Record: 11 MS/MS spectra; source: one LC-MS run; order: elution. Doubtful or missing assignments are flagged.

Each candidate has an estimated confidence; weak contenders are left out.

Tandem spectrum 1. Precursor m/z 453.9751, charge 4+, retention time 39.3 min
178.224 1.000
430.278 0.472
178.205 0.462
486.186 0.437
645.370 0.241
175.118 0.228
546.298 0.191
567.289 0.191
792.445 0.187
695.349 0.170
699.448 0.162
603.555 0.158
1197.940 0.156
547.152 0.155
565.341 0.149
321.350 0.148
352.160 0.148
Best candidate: VGKEDSSSTEFVEK[+114.0429]R selected as M+1 [0.90]
Calculated mass: 1810.8697 Da; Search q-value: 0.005; From protein: Sorting nexin-2 (SNX2, O60749); Precursor neutral mass: 1811.871 Da (M+1 peak)
Peak annotations:
178.224 1.000 ?
430.278 0.472 ?
178.205 0.462 ?
486.186 0.437 ?
645.370 0.241 y4
175.118 0.228 y1
546.298 0.191 y3
567.289 0.191 ?
792.445 0.187 y5
695.349 0.170 ?
699.448 0.162 ?
603.555 0.158 ?
1197.940 0.156 ?
547.152 0.155 ?
565.341 0.149 ?
321.350 0.148 ?
352.160 0.148 b7++

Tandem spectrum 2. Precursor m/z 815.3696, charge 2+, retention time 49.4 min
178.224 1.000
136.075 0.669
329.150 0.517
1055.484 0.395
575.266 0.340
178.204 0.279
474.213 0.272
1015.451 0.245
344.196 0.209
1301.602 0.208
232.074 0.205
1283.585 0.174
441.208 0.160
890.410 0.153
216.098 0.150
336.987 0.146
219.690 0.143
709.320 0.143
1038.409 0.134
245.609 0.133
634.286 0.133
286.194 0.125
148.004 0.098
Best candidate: AC[+57.0215]K[+114.0429]TPQSQQSAYF [0.80]; alternatively none of these [0.20]
Precursor neutral mass: 1628.725 Da
Peak annotations:
178.224 1.000 ?
136.075 0.669 imm(Y)
329.150 0.517 y2
1055.484 0.395 y9
575.266 0.340 b4
178.204 0.279 ?
474.213 0.272 b3
1015.451 0.245 b8
344.196 0.209 internal K[+114.0429]T
1301.602 0.208 b11
232.074 0.205 b2
1283.585 0.174 b11-H2O
441.208 0.160 internal PQSQ
890.410 0.153 ?
216.098 0.150 internal QS
336.987 0.146 ?
219.690 0.143 ?
709.320 0.143 ?
1038.409 0.134 ?
245.609 0.133 ?
634.286 0.133 ?
286.194 0.125 ?
148.004 0.098 ?

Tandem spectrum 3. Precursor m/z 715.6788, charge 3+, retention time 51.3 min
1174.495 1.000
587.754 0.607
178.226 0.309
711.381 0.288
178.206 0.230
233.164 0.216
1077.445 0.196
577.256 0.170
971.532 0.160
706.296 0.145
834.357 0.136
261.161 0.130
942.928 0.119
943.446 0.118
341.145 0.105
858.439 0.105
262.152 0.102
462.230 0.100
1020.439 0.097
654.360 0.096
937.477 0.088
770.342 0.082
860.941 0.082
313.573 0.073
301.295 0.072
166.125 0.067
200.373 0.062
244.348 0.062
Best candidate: IFGPSQK[+114.0429]VPGGEQEDAESR [0.99]
Calculated mass: 2144.0134 Da; Precursor error: +0.5 ppm; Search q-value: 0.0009; From protein: E3 ubiquitin-protein ligase RNF213 (RNF213, Q63HN8); Precursor neutral mass: 2144.015 Da; Peptide ends: one end was not made by the enzyme
Peak annotations:
1174.495 1.000 y11
587.754 0.607 y11++
178.226 0.309 ?
711.381 0.288 ?
178.206 0.230 ?
233.164 0.216 a2
1077.445 0.196 y10
577.256 0.170 y5
971.532 0.160 b8
706.296 0.145 y6
834.357 0.136 y7
261.161 0.130 b2
942.928 0.119 y17++
943.446 0.118 ?
341.145 0.105 internal PGGE
858.439 0.105 ?
262.152 0.102 y2
462.230 0.100 y4
1020.439 0.097 y9
654.360 0.096 internal PSQK[+114.0429]V
937.477 0.088 ?
770.342 0.082 ?
860.941 0.082 ?
313.573 0.073 ?
301.295 0.072 ?
166.125 0.067 ?
200.373 0.062 ?
244.348 0.062 ?

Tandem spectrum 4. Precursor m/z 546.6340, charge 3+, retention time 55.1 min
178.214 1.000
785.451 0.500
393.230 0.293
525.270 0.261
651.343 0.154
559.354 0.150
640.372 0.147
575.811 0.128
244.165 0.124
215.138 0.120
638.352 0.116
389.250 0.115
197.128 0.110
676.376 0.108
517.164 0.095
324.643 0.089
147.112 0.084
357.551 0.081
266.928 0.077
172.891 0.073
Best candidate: PALQDLSQPEGLK[+114.0429]K [0.85]; alternatively none of these [0.15]
Calculated mass: 1636.8784 Da; Precursor error: +1.1 ppm; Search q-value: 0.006; From protein: Methionine synthase (MTR, Q99707); Precursor neutral mass: 1636.880 Da; Peptide ends: one end was not made by the enzyme
Peak annotations:
178.214 1.000 ?
785.451 0.500 y6
393.230 0.293 y6++
525.270 0.261 b5
651.343 0.154 ?
559.354 0.150 y4
640.372 0.147 ?
575.811 0.128 ?
244.165 0.124 ?
215.138 0.120 ?
638.352 0.116 b6
389.250 0.115 y2
197.128 0.110 ?
676.376 0.108 ?
517.164 0.095 ?
324.643 0.089 ?
147.112 0.084 y1
357.551 0.081 ?
266.928 0.077 ?
172.891 0.073 ?

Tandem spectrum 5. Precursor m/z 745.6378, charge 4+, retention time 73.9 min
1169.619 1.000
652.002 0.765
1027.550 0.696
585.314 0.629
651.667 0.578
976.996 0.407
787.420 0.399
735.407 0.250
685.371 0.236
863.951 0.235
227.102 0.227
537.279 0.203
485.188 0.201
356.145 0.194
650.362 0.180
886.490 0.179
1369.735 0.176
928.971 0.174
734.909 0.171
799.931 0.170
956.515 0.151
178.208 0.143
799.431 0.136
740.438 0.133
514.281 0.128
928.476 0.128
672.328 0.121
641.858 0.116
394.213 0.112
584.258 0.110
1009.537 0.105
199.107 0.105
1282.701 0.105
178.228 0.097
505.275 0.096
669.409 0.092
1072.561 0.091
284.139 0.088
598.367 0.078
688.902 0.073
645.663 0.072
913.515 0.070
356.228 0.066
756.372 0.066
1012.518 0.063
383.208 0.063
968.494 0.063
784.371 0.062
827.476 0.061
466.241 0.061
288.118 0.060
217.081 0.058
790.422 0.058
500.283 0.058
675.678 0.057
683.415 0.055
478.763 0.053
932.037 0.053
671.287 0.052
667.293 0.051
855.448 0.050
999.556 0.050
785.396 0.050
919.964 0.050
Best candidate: K[+114.0429]LK[+114.0429]AASEAPEEEVSLPWVHLAYQR [0.50]; alternatively none of these [0.50]
Precursor neutral mass: 2978.522 Da
Peak annotations:
1169.619 1.000 y9
652.002 0.765 y16+++ M+1
1027.550 0.696 b8
585.314 0.629 y9++
651.667 0.578 y16+++
976.996 0.407 y16++
787.420 0.399 y6
735.407 0.250 y12++ M+1
685.371 0.236 y11++
863.951 0.235 y14++
227.102 0.227 internal PE
537.279 0.203 y4
485.188 0.201 internal PEEE
356.145 0.194 internal PEE
650.362 0.180 y5
886.490 0.179 y7
1369.735 0.176 y11
928.971 0.174 y15++ M+1
734.909 0.171 y12++
799.931 0.170 y13++ M+1
956.515 0.151 b7
178.208 0.143 ?
799.431 0.136 y13++
740.438 0.133 b5
514.281 0.128 b8++
928.476 0.128 y15++
672.328 0.121 ?
641.858 0.116 y10++
394.213 0.112 y6++
584.258 0.110 internal PEEEV
1009.537 0.105 b8-H2O
199.107 0.105 internal PE-CO
1282.701 0.105 y10
178.228 0.097 ?
505.275 0.096 b8-H2O++
669.409 0.092 b4
1072.561 0.091 y8
284.139 0.088 internal PW
598.367 0.078 b3
688.902 0.073 ?
645.663 0.072 ?
913.515 0.070 ?
356.228 0.066 b2
756.372 0.066 b12++
1012.518 0.063 y17++
383.208 0.063 internal PWV
968.494 0.063 y16-NH3++
784.371 0.062 ?
827.476 0.061 b6
466.241 0.061 y3
288.118 0.060 internal ASE
217.081 0.058 internal SE
790.422 0.058 y13-H2O++
500.283 0.058 ?
675.678 0.057 ?
683.415 0.055 ?
478.763 0.053 b7++
932.037 0.053 ?
671.287 0.052 internal PEEEVS
667.293 0.051 ?
855.448 0.050 ?
999.556 0.050 a8
785.396 0.050 ?
919.964 0.050 y15-NH3++

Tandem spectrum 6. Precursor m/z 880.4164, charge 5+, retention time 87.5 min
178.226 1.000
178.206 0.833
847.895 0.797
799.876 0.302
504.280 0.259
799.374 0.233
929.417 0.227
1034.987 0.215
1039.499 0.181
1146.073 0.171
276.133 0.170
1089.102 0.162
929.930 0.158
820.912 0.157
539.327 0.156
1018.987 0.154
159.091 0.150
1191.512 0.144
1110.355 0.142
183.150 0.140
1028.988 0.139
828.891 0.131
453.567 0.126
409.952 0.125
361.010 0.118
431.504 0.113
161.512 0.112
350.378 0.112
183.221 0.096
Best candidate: FQPLTLEQHK[+114.0429]GFMMEPDWPLYPPPSHAC[+57.0215]EDSLPPYK selected as M+1 [0.60]; alternatively none of these [0.40]
Precursor neutral mass: 4397.046 Da (M+1 peak)
Peak annotations:
178.226 1.000 ?
178.206 0.833 ?
847.895 0.797 y15++
799.876 0.302 y14++ M+1
504.280 0.259 y4
799.374 0.233 y14++
929.417 0.227 y16++
1034.987 0.215 ?
1039.499 0.181 ?
1146.073 0.171 ?
276.133 0.170 b2
1089.102 0.162 ?
929.930 0.158 ?
820.912 0.157 ?
539.327 0.156 ?
1018.987 0.154 ?
159.091 0.150 imm(W)
1191.512 0.144 ?
1110.355 0.142 ?
183.150 0.140 ?
1028.988 0.139 ?
828.891 0.131 ?
453.567 0.126 ?
409.952 0.125 ?
361.010 0.118 ?
431.504 0.113 ?
161.512 0.112 ?
350.378 0.112 ?
183.221 0.096 ?

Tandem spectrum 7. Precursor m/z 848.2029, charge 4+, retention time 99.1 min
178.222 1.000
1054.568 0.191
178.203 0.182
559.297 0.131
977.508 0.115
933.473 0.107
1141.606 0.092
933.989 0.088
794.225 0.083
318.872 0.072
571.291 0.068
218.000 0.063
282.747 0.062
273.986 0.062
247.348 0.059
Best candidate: RGLNVDQLNMLGEK[+114.0429]LLGPNASPDGLIPWTR selected as M+1 [0.60]; alternatively none of these [0.40]
Precursor neutral mass: 3388.782 Da (M+1 peak)
Peak annotations:
178.222 1.000 ?
1054.568 0.191 y9
178.203 0.182 ?
559.297 0.131 y4
977.508 0.115 ?
933.473 0.107 ?
1141.606 0.092 y10
933.989 0.088 ?
794.225 0.083 ?
318.872 0.072 ?
571.291 0.068 b10++
218.000 0.063 ?
282.747 0.062 ?
273.986 0.062 ?
247.348 0.059 ?

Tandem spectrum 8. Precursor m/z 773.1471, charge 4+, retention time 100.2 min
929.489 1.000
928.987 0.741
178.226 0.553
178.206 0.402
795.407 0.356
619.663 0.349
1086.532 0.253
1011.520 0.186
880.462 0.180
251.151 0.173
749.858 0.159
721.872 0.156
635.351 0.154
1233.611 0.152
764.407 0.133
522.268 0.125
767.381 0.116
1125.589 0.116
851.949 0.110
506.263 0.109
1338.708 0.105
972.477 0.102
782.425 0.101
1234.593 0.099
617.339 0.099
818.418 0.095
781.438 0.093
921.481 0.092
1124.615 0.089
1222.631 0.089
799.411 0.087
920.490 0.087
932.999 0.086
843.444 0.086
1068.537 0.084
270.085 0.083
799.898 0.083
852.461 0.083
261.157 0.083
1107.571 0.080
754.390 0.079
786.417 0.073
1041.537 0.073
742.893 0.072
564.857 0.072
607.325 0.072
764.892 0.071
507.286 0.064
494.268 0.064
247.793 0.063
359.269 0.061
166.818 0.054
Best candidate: EAALHIFW[+3.9949]NFPGIFGNQQQHYLDVIK [0.40]; alternatively none of these [0.60]
Precursor neutral mass: 3088.559 Da
Peak annotations:
929.489 1.000 y16++ M+1
928.987 0.741 y16++
178.226 0.553 ?
178.206 0.402 ?
795.407 0.356 y13++
619.663 0.349 y16+++
1086.532 0.253 b9
1011.520 0.186 ?
880.462 0.180 y15++
251.151 0.173 internal LH
749.858 0.159 ?
721.872 0.156 y12++
635.351 0.154 b6
1233.611 0.152 b10
764.407 0.133 b7-H2O
522.268 0.125 b5
767.381 0.116 ?
1125.589 0.116 ?
851.949 0.110 y14++
506.263 0.109 ?
1338.708 0.105 ?
972.477 0.102 ?
782.425 0.101 b7
1234.593 0.099 ?
617.339 0.099 b6-H2O
818.418 0.095 ?
781.438 0.093 ?
921.481 0.092 ?
1124.615 0.089 ?
1222.631 0.089 ?
799.411 0.087 ?
920.490 0.087 ?
932.999 0.086 ?
843.444 0.086 y14-NH3++
1068.537 0.084 b9-H2O
270.085 0.083 ?
799.898 0.083 ?
852.461 0.083 ?
261.157 0.083 ?
1107.571 0.080 ?
754.390 0.079 ?
786.417 0.073 ?
1041.537 0.073 ?
742.893 0.072 ?
564.857 0.072 ?
607.325 0.072 ?
764.892 0.071 ?
507.286 0.064 ?
494.268 0.064 ?
247.793 0.063 ?
359.269 0.061 y3
166.818 0.054 ?

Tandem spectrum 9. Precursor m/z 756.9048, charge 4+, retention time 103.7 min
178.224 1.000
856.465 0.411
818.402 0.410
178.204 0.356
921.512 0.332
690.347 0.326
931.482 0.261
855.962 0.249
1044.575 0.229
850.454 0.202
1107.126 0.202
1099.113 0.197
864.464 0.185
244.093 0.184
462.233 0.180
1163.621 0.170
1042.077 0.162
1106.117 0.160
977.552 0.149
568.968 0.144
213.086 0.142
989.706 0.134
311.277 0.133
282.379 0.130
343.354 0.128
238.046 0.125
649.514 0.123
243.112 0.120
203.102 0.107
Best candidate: none found
Precursor neutral mass: 3023.590 Da

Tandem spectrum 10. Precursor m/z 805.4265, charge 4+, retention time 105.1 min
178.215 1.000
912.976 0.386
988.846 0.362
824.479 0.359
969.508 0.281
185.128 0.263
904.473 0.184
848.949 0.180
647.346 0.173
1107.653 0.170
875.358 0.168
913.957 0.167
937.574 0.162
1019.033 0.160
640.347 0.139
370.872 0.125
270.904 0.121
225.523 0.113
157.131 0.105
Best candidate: IAAPSGSAADK[+114.0429]VVIEAC[+57.0215]DELGIILAHTNLR [0.90]
Calculated mass: 3217.6765 Da; Precursor error: +0.1 ppm; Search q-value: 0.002; From protein: Bifunctional purine biosynthesis protein ATIC (ATIC, P31939); Precursor neutral mass: 3217.677 Da; Peptide ends: one end was not made by the enzyme
Peak annotations:
178.215 1.000 ?
912.976 0.386 y16++
988.846 0.362 ?
824.479 0.359 y7
969.508 0.281 y17++
185.128 0.263 b2
904.473 0.184 ?
848.949 0.180 ?
647.346 0.173 ?
1107.653 0.170 y10
875.358 0.168 ?
913.957 0.167 ?
937.574 0.162 y8
1019.033 0.160 y18++
640.347 0.139 y5
370.872 0.125 ?
270.904 0.121 ?
225.523 0.113 ?
157.131 0.105 a2

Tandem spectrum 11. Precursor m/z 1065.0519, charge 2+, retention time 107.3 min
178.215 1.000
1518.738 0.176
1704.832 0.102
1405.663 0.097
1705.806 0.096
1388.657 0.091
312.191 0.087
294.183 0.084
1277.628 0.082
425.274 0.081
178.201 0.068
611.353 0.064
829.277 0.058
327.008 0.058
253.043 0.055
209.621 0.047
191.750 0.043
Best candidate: PTLLWLQQFDTEYSFLK [0.90]
Calculated mass: 2128.0881 Da; Precursor error: +0.5 ppm; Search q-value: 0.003; From protein: E3 ubiquitin-protein ligase RNF213 (RNF213, Q63HN8); Precursor neutral mass: 2128.089 Da
Peak annotations:
178.215 1.000 ?
1518.738 0.176 y12
1704.832 0.102 y13
1405.663 0.097 y11
1705.806 0.096 b14-NH3
1388.657 0.091 ?
312.191 0.087 b3
294.183 0.084 b3-H2O
1277.628 0.082 ?
425.274 0.081 b4
178.201 0.068 ?
611.353 0.064 b5
829.277 0.058 ?
327.008 0.058 ?
253.043 0.055 ?
209.621 0.047 ?
191.750 0.043 ?

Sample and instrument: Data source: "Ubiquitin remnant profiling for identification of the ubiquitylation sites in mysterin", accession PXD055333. The material is from Homo sapiens. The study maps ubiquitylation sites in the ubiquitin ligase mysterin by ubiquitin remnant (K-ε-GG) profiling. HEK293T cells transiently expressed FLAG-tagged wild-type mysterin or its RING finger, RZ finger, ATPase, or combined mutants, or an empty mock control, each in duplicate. Sample conditions: strain: HEK293T; material: cells; genotype: mysterin RING finger and RZ finger mutant (H4014N/H4509A) overexpression; extract: K-ε-GG ubiquitin remnant peptide enrichment. Proteolytic enzyme: trypsin. Measured on Orbitrap Fusion Lumos (HCD).